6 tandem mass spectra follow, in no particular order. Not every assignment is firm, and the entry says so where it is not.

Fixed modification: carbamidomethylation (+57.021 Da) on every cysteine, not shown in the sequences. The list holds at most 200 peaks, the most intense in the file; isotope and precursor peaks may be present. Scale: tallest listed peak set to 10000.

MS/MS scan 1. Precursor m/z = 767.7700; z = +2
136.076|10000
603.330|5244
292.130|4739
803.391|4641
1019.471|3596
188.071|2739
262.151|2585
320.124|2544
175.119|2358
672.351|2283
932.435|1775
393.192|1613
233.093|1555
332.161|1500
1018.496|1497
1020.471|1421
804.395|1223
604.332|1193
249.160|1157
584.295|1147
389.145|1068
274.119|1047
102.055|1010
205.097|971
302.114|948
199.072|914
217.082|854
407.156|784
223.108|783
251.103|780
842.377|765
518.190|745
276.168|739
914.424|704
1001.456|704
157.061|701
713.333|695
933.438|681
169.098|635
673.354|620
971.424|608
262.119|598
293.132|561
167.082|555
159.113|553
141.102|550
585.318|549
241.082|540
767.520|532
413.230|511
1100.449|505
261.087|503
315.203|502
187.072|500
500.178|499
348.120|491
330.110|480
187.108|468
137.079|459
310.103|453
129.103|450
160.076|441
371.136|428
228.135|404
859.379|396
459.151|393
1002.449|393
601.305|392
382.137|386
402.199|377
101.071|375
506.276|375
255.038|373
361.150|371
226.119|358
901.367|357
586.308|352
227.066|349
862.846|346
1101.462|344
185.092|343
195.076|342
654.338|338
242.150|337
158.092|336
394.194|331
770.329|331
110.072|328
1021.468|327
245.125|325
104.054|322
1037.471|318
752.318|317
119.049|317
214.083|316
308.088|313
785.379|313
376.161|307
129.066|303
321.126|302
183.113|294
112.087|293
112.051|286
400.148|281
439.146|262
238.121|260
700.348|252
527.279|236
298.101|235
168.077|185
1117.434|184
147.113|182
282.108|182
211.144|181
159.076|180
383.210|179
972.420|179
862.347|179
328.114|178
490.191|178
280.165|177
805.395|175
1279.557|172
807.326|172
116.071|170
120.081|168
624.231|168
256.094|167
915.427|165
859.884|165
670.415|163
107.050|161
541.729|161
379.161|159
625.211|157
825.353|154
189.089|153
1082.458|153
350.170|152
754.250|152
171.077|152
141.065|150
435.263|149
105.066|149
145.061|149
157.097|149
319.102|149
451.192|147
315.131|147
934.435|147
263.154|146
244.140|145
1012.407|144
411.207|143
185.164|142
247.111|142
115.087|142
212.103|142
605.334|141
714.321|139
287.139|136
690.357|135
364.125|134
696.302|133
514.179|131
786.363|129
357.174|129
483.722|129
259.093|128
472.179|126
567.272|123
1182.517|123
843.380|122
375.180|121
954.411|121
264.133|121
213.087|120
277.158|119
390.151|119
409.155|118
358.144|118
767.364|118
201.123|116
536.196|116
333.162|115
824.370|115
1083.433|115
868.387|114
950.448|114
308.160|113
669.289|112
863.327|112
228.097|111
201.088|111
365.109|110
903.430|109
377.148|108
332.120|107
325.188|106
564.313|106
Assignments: 102.055 = immonium E | 104.054 = immonium M | 112.087 = immonium R-17 | 136.076 = immonium Y | 137.079 = immonium Y isotope | 157.061 = b2-98 | 158.092 = y1-17 | 175.119 = y1 | 189.089 = int. SE-28 | 199.072 = int. SE-18 | 211.144 = int. PL | 217.082 = int. SE | 223.108 = int. YS-28 | 233.093 = int. YS-18 | 244.140 = y2-18 | 245.125 = y2-17 | 251.103 = int. YS | 255.038 = b2 | 262.151 = y2 | 263.154 = y2 isotope | 320.124 = b3-98 | 321.126 = b3-98 isotope | 330.110 = int. SEM-18 | 348.120 = int. SEM | 375.180 = y3-18 | 376.161 = y3-17 | 393.192 = y3 | 394.194 = y3 isotope | 402.199 = y7-98^2+ | 407.156 = b4-98 | 451.192 = y7^2+ | 506.276 = y4 | 536.196 = b5-98 | 585.318 = y5-18 | 586.308 = y5-17 | 603.330 = y5 | 604.332 = y5 isotope | 605.334 = y5 2nd isotope | 672.351 = y6-98 | 673.354 = y6-98 isotope | 752.318 = y6-18 | 770.329 = y6 | 803.391 = y7-98 | 804.395 = y7-98 isotope | 805.395 = y7-98 2nd isotope | 901.367 = y7 | 932.435 = y8-98 | 933.438 = y8-98 isotope | 934.435 = y8-98 2nd isotope | 1012.407 = y8-18 | 1019.471 = y9-98 | 1020.471 = y9-98 isotope | 1021.468 = y9-98 2nd isotope | 1117.434 = y9
Interpretation: SS[Phospho]YSEMS[Phospho]PLMSR
Match confidence: 70%
Close rivals: S[Phospho]SYSEMS[Phospho]PLMSR, 25%
Too few site-determining ions to place the modification firmly.

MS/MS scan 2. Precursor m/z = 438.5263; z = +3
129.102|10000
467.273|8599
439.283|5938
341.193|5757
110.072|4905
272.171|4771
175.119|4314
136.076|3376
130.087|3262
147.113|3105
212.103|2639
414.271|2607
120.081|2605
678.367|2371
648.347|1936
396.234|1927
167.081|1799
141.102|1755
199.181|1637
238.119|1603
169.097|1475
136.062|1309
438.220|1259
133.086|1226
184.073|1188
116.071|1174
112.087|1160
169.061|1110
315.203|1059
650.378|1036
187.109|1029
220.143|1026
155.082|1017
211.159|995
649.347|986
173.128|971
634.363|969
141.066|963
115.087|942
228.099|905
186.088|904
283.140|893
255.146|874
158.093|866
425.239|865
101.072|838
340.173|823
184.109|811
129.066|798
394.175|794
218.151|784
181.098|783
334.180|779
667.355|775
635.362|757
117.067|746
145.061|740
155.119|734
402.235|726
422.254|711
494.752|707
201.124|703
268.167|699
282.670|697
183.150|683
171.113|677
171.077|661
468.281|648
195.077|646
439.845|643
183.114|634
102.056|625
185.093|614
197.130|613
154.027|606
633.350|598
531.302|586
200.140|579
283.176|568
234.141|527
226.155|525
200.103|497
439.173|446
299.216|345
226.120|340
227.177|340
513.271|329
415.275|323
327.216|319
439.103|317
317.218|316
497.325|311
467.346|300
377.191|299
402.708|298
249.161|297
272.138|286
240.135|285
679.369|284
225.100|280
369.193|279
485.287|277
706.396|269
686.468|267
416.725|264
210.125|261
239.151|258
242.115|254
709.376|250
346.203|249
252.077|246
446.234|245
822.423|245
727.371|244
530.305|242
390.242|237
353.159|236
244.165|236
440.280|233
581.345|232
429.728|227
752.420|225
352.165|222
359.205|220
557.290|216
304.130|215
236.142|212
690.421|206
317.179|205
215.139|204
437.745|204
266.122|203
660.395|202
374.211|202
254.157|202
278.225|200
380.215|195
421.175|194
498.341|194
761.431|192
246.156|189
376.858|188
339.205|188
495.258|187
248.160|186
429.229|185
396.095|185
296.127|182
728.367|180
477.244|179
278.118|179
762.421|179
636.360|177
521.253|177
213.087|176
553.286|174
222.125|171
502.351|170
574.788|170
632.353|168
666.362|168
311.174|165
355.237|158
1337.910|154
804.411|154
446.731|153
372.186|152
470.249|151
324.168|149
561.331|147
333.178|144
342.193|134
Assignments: 101.072 = immonium Q | 110.072 = immonium H | 117.067 = a2 | 129.102 = y1-18 | 130.087 = y1-17 | 145.061 = b2 | 147.113 = y1 | 200.140 = y2-18 | 201.124 = y2-17 | 218.151 = y2 | 228.099 = b3-98 | 315.203 = y3 | 334.180 = y6^2+ | 402.235 = y4 | 402.708 = y7^2+ | 494.752 = y9^2+ | 495.258 = y9^2+ isotope | 513.271 = y5-17 | 667.355 = y6 | 804.411 = y7
Interpretation: SGT[Phospho]PSHHQSPAK
Match confidence: 90%
Close rivals: S[Phospho]GTPSHHQSPAK, 10%
Too few site-determining ions to place the modification firmly.
Elemental formula: C51H81N18O21P | Share of listed intensity explained: 22% | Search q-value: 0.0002

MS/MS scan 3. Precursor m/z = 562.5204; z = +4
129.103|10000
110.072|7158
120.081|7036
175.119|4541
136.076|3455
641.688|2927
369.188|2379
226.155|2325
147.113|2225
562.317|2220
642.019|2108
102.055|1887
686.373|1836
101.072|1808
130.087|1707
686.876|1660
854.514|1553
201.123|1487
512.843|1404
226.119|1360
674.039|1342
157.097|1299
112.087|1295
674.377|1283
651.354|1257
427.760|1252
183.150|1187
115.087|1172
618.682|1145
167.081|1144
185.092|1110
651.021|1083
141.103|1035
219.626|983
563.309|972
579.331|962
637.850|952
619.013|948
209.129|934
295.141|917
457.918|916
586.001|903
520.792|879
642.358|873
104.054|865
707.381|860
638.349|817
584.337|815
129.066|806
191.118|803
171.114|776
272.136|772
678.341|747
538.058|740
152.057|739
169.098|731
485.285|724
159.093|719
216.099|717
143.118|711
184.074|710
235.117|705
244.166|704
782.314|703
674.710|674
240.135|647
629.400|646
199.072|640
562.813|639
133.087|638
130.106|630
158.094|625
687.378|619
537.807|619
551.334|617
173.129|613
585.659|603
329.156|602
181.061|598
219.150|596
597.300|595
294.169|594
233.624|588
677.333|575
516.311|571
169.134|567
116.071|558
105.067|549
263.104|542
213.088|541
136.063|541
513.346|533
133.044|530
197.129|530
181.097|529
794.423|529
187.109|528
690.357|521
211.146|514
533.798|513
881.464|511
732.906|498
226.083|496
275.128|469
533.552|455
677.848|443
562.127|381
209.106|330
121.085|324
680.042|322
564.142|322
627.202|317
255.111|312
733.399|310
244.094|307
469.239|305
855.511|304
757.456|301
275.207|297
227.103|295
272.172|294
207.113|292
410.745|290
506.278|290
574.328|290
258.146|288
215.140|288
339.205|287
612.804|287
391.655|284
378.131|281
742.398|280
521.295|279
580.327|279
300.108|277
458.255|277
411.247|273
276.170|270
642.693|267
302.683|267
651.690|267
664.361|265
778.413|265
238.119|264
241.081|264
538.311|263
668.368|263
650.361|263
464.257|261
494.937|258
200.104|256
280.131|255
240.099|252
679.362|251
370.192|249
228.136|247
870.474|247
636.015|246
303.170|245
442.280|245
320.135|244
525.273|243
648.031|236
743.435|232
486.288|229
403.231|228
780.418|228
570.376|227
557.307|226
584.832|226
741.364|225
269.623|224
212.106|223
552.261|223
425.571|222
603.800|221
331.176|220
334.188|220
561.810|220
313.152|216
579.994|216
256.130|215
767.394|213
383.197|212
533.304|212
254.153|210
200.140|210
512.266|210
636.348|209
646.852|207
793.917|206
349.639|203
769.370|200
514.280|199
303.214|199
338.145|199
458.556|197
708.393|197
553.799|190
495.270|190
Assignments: 110.072 = immonium H | 112.087 = immonium R-17 | 120.081 = immonium F | 121.085 = immonium F isotope | 129.103 = y1-18 | 130.087 = y1-17 | 130.106 = y1-18 isotope | 147.113 = y1 | 200.104 = int. AGA | 233.624 = b4^2+ | 255.111 = b2-17 | 272.136 = b2 | 303.170 = y3-18 | 339.205 = int. PIAG | 369.188 = b3 | 370.192 = b3 isotope | 378.131 = int. FDD | 551.334 = a5 | 557.307 = int. PIAGAF | 579.331 = b5 | 612.804 = y11-98^2+ | 650.361 = b6 | 690.357 = b7-17 | 707.381 = b7 | 780.418 = y7-18 | 881.464 = y8-98
Interpretation: DRPPIAGAFDDIT[Phospho]HRPSSSK
Match confidence: 30%
Close rivals: DRPPIAGAFDDITHRPSSS[Phospho]K, 20%; DRPPIAGAFDDITHRPS[Phospho]SSK, 20%; DRPPIAGAFDDITHRPSS[Phospho]SK, 15%
Too few site-determining ions to place the modification firmly.

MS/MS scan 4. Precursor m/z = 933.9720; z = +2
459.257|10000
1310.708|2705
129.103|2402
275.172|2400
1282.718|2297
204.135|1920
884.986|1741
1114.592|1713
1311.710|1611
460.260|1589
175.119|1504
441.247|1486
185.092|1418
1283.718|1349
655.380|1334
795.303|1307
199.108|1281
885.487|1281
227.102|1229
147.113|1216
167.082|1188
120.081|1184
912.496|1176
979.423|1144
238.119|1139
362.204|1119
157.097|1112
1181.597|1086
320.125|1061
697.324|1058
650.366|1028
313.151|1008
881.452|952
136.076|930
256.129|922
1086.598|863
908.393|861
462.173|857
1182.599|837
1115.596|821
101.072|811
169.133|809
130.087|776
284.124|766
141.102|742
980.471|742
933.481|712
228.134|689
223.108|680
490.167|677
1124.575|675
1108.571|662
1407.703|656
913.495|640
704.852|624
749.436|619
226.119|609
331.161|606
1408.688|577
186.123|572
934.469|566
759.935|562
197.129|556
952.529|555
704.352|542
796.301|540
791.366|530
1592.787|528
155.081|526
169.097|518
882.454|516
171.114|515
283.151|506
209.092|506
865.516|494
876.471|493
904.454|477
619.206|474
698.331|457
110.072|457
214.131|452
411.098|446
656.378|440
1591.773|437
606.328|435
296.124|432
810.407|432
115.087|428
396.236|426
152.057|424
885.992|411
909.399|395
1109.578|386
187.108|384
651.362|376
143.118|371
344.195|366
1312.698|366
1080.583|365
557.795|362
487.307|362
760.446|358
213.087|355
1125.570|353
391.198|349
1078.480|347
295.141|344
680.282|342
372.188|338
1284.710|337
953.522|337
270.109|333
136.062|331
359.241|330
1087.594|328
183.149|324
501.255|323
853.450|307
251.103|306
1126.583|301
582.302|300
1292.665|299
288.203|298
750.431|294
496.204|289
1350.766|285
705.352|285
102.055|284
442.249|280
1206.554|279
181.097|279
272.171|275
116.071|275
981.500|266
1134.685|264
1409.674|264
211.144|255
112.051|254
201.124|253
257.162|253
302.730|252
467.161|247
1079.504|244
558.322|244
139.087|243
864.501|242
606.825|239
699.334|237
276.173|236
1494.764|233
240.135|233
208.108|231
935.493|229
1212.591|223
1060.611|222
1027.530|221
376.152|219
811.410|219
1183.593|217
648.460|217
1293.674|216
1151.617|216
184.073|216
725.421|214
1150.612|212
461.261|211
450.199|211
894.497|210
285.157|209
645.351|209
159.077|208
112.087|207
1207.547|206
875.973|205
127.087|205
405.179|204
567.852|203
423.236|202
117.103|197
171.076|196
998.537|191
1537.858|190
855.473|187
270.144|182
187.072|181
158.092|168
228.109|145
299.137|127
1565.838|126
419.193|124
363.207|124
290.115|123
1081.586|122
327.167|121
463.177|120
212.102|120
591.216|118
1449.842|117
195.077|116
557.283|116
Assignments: 112.087 = immonium R-17 | 129.103 = y1-18 | 130.087 = y1-17 | 136.076 = immonium Y | 147.113 = y1 | 157.097 = int. PS-28 | 159.077 = int. SA | 167.082 = int. PS-18 | 169.133 = int. PV-28 | 183.149 = int. LP-28 | 185.092 = int. PS | 186.123 = y2-18 | 187.108 = y2-17 | 197.129 = int. PV | 201.124 = int. VT | 204.135 = y2 | 211.144 = int. LP | 223.108 = a2 | 238.119 = int. PSA-18 | 251.103 = b2 | 256.129 = int. PSA | 257.162 = y3-18 | 275.172 = y3 | 276.173 = y3 isotope | 313.151 = int. PSAG | 320.125 = b3-98 | 344.195 = y4-18 | 362.204 = y4 | 363.207 = y4 isotope | 419.193 = b4-98 | 441.247 = y5-18 | 442.249 = y5-18 isotope | 459.257 = y5 | 460.260 = y5 isotope | 461.261 = y5 2nd isotope | 501.255 = b9-98^2+ | 557.795 = b10-98^2+ | 558.322 = y6 | 567.852 = y11^2+ | 606.328 = b11-98^2+ | 606.825 = b11-98^2+ isotope | 655.380 = y7 | 656.378 = y7 isotope | 704.852 = b12^2+ | 705.352 = b12^2+ isotope | 725.421 = y14^2+ | 759.935 = y15-98^2+ | 791.366 = b7-98 | 865.516 = y9 | 881.452 = y16-18^2+ | 884.986 = precursor-98^2+ | 885.487 = precursor-98^2+ isotope | 885.992 = precursor-98^2+ 2nd isotope | 904.454 = b8-98 | 1114.592 = b10-98 | 1115.596 = b10-98 isotope | 1310.708 = b12-98 | 1311.710 = b12-98 isotope | 1350.766 = y13 | 1408.688 = b12 | 1449.842 = y14 | 1565.838 = b15-98 | 1592.787 = b14
Interpretation: SYS[Phospho]VTDRLPLPVPSAGK
Match confidence: 75%
Close rivals: SYSVT[Phospho]DRLPLPVPSAGK, 25%
Too few site-determining ions to place the modification firmly.

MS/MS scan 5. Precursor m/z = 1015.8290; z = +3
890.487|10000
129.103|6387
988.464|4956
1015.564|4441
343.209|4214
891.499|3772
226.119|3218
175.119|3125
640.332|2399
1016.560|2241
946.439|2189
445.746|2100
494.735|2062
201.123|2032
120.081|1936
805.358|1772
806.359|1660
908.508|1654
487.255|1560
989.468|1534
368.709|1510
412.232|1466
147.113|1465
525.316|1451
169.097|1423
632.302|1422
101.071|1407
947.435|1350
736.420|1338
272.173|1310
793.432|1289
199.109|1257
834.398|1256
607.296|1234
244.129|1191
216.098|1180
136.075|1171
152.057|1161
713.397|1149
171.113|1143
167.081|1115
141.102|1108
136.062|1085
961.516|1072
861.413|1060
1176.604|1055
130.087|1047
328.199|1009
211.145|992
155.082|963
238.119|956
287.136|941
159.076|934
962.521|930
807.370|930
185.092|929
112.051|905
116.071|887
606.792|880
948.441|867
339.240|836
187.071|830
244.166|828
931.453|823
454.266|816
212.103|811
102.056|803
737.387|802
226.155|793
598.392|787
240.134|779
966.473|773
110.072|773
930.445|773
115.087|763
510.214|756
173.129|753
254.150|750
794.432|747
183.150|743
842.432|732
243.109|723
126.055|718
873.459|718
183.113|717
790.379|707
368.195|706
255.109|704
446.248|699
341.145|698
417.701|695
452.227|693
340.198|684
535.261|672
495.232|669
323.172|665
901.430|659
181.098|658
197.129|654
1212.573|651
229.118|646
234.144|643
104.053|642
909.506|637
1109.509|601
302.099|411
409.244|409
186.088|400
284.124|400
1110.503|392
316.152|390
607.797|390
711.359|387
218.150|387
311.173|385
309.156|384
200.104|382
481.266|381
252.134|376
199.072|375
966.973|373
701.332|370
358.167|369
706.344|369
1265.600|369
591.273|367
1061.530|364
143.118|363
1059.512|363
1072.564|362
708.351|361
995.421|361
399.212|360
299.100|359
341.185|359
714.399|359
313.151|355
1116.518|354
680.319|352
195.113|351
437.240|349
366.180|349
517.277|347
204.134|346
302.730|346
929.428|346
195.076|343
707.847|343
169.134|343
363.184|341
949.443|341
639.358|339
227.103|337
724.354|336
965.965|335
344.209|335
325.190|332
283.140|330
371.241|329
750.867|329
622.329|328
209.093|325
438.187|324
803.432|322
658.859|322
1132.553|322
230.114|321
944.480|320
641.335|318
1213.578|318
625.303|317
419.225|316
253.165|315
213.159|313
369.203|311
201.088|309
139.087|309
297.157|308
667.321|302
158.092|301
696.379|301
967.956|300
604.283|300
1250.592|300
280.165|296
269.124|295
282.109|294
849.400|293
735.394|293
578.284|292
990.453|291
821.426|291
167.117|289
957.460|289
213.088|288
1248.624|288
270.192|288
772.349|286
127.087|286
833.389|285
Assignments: 101.071 = immonium Q | 158.092 = y1-17 | 159.076 = a2 | 175.119 = y1 | 187.071 = b2 | 212.103 = int. GPG | 226.119 = int. APG | 230.114 = int. SAA | 252.134 = int. PGP | 269.124 = int. GPGG | 287.136 = int. ASQ | 297.157 = int. QAP | 302.099 = b3 | 309.156 = int. PGPG | 323.172 = int. PPQ | 325.190 = int. PGGI | 339.240 = int. KPL | 341.145 = int. PQD | 341.185 = int. DKP | 343.209 = y3 | 344.209 = y3 isotope | 366.180 = int. PGPGG | 368.709 = y8-98^2+ | 369.203 = b7^2+ | 412.232 = y4-98 | 417.701 = y8^2+ | 445.746 = y10-98^2+ | 446.248 = y10-98^2+ isotope | 454.266 = int. DKPL | 481.266 = y11-98^2+ | 494.735 = y10^2+ | 495.232 = y10^2+ isotope | 510.214 = y4 | 517.277 = int. PPPPQ | 525.316 = y5-98 | 622.329 = b6-18 | 632.302 = int. PPPPQD | 639.358 = y7-98 | 640.332 = b6 | 641.335 = b6 isotope | 680.319 = y6 | 706.344 = b14-18^2+ | 736.420 = y8-98 | 737.387 = b7 | 750.867 = b15^2+ | 793.432 = y9-98 | 794.432 = y9-98 isotope | 834.398 = y8 | 890.487 = y10-98 | 961.516 = y11-98 | 962.521 = y11-98 isotope | 988.464 = y10 | 989.468 = y10 isotope | 1059.512 = y11 | 1176.604 = y13-98
Interpretation: DADKPLPPPPQDSAASLASQAPGPGGIS[Phospho]PAR
Match confidence: 90%
Close rivals: -
Elemental formula: C128H206N37O47P | Share of listed intensity explained: 38% | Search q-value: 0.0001

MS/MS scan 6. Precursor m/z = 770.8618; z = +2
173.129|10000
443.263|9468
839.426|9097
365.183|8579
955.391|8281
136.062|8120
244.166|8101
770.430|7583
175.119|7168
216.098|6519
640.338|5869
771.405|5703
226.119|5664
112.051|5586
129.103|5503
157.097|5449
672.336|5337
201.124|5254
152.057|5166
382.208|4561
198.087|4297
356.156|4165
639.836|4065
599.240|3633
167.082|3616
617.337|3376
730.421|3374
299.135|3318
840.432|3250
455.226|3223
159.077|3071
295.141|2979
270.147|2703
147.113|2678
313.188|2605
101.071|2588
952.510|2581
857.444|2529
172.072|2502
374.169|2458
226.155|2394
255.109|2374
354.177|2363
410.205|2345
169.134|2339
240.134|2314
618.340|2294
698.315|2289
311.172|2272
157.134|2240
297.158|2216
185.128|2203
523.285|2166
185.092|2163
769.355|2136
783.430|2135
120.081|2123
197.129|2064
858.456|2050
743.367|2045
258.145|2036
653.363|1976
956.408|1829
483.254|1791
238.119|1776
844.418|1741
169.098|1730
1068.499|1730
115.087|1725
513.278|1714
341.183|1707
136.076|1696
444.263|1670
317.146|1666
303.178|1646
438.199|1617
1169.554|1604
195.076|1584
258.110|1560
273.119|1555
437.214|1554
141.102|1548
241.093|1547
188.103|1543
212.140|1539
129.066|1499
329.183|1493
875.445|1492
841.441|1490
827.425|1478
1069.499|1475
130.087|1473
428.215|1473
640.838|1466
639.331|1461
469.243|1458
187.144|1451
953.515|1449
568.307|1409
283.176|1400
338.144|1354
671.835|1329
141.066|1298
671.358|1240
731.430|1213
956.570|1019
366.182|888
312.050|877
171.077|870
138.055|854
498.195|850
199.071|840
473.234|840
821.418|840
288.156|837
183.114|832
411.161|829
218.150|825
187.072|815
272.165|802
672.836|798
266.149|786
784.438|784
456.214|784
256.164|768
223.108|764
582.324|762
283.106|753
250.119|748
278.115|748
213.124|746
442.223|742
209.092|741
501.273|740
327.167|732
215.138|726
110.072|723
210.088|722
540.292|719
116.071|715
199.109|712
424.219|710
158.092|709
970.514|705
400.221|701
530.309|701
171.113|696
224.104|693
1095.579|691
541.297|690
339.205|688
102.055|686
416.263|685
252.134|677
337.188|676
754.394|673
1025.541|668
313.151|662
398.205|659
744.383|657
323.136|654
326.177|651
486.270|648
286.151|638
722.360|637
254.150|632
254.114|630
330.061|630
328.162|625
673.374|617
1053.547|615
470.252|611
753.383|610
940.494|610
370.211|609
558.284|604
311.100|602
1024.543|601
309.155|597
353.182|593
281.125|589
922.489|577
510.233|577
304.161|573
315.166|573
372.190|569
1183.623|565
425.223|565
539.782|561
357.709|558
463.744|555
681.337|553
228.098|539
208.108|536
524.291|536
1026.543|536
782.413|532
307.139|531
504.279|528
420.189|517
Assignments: 102.055 = immonium E | 129.103 = a2 | 130.087 = y1-17 | 147.113 = y1 | 157.097 = b2 | 226.155 = y2-18 | 240.134 = b3-18 | 244.166 = y2 | 258.145 = b3 | 313.188 = y3-98 | 354.177 = b4-18 | 372.190 = b4 | 400.221 = y4-98 | 411.161 = y3 | 455.226 = b5-18 | 456.214 = b5-17 | 473.234 = b5 | 498.195 = y4 | 501.273 = y5-98 | 568.307 = b6-18 | 599.240 = y5 | 672.336 = y14-98^2+ | 672.836 = y14-98^2+ isotope | 698.315 = y6 | 857.444 = y9-98 | 970.514 = y10-98 | 1025.541 = b11-18 | 1026.543 = b11-18 isotope | 1068.499 = y10 | 1069.499 = y10 isotope | 1169.554 = y11
Interpretation: VGTNTIGEAVTSS[Phospho]PK
Match confidence: 85%
Close rivals: -
Elemental formula: C61H106N17O27P | Share of listed intensity explained: 18% | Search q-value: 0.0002

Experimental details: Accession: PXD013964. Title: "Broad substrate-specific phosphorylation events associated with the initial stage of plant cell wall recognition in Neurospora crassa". Sample from Neurospora crassa. The proteins underwent trypsin digestion. What were the spectra measured on? Q Exactive.